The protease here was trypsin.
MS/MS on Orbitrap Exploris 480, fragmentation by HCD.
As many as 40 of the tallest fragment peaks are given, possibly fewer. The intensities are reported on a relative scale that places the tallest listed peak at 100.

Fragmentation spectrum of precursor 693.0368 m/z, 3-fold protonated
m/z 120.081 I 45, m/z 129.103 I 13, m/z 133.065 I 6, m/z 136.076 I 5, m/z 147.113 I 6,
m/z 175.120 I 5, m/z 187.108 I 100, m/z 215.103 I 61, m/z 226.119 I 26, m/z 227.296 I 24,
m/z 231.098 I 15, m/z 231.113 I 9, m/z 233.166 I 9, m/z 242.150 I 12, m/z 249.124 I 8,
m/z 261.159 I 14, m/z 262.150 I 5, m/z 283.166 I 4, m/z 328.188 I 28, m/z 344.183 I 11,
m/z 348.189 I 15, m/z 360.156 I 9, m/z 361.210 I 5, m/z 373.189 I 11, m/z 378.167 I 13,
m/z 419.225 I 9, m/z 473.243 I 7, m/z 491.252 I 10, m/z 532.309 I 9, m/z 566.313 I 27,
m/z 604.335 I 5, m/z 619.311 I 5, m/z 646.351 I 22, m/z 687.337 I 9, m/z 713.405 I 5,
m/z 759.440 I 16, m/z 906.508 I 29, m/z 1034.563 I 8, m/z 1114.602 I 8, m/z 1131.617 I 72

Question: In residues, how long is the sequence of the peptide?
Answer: Residues: 18.

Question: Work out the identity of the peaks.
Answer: 147.113 y1 +K | 261.159 y2 +N | 348.189 y3 +S | 419.225 y4 +A | 532.309 y5 +L | 646.351 y6 +N | 759.440 y7 +L | 906.508 y8 +F | 1034.563 y9 +Q | 1131.617 y10 +P | 566.313 y10^2 | 215.103 b2 +DV | 328.188 b3 +L | 129.103 y1-18 | 1114.602 y10-17 | 687.337 b6-18 | 187.108 a2 | 226.119 QP internal | 231.098 TE internal | 231.113 FT-18 internal | 242.150 LQ internal | 249.124 FT internal | 344.183 TEL internal | 360.156 FTE-18 internal | 373.189 PQF internal | 378.167 FTE internal | 491.252 LFTE internal | 713.405 PQFLNL internal | 120.081 imm F

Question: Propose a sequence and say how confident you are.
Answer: DVLFTELQPQFLNLASNK
Match probability: 99%
Runners-up: none

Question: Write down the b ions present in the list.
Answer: b2 and b3.

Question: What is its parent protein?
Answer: Pumilio homolog 24 (APUM24, Q9LRZ3), residues 149 to 166; the same sequence is also encoded elsewhere (other genes: 1).

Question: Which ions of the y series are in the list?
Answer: y1, y2, y3, y4, y5, y6, y7, y8, y9 and y10.

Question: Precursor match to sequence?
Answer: Error in ppm: -0.3 (calculated m/z 693.0370).